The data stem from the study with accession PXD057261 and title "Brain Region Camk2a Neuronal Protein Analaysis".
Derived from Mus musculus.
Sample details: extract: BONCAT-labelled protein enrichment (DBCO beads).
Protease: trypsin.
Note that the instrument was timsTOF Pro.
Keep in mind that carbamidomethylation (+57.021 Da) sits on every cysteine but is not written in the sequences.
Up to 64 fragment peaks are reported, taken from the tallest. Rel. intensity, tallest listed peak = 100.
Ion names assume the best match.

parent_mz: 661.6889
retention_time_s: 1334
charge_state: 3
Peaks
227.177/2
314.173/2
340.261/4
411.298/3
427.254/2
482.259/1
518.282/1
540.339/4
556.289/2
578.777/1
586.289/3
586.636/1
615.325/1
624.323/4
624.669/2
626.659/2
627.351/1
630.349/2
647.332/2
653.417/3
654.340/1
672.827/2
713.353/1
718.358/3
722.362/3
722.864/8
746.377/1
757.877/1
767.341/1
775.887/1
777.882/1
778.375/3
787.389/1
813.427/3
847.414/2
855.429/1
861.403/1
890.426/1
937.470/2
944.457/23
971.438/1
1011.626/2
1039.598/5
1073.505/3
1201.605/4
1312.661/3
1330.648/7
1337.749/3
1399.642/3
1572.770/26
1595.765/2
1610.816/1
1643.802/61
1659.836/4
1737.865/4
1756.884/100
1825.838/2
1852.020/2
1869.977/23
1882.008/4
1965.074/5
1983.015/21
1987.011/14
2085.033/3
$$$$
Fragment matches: {"518.282": "y_4+", "647.332": "y_5+ +E", "718.358": "y_6+ +A", "847.414": "y_7+ +E", "944.457": "y_8+ +P", "1073.505": "y_9+ +E", "1201.605": "y_10+ +K", "1330.648": "y_11+ +E", "722.362": "y_12++ +L", "1572.770": "y_13+ +E", "1643.802": "y_14+ +A", "1756.884": "y_15+ +L", "1869.977": "y_16+ +L", "227.177": "b_2+ +LL", "340.261": "b_3+ +L", "411.298": "b_4+ +A", "540.339": "b_5+ +E", "653.417": "b_6+ +L", "1039.598": "b_9+ +EKE", "713.353": "y_12-H2O++", "777.882": "y_13-H2O++", "778.375": "y_13-NH3++", "314.173": "internal LAE", "427.254": "internal LLAE"}
Best hit: LLLAELEKEPEAEIEEK
Estimated confidence: 99%
Molecular formula: C88H147N19O32
Monoisotopic mass: 1982.0460 Da
Precursor mass error: -0.5 ppm
Share of listed intensity explained: 71%
Cleavages seen: 13 of 16
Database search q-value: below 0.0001
Source protein: Inositol hexakisphosphate and diphosphoinositol-pentakisphosphate kinase 1 (Ppip5k1, A2ARP1)
Precursor neutral mass: 1982.045 Da